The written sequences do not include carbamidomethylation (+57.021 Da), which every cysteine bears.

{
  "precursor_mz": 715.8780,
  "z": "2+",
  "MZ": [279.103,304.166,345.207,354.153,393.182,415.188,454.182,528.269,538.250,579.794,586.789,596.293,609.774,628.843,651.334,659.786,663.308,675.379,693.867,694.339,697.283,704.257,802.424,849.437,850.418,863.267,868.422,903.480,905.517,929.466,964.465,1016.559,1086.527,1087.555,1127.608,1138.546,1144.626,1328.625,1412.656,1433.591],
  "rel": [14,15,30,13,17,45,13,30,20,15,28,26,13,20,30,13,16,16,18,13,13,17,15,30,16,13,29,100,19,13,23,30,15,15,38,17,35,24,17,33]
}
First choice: TGQQLTSEQLPTK
Est. probability: 90%
Other possibilities: none
Monoisotopic mass: 1429.7413 Da; Precursor error: +0.1 ppm; Intensity explained: 37%; Backbone bonds with an ion: 5 of 12; Species: Mus musculus; Precursor neutral mass: 1429.741 Da
Identified fragments: {"345.21": "y3", "415.19": "b4", "528.27": "b5", "802.42": "y7", "903.48": "y8", "1016.56": "y9", "1086.53": "b10", "1127.61": "y10-NH3", "1144.63": "y10"}

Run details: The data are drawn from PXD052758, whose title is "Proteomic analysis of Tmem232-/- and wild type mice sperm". Sample from Mus musculus. The sample: material: sperm from caudal epididymis; time: 8 weeks old; multiplexed genotypes: Tmem232 knockout and wild type. The proteins had been digested by trypsin. Instrument of acquisition: timsTOF Pro. Fragment m/z values are singly charged equivalents where a charge could be assigned, and as recorded otherwise.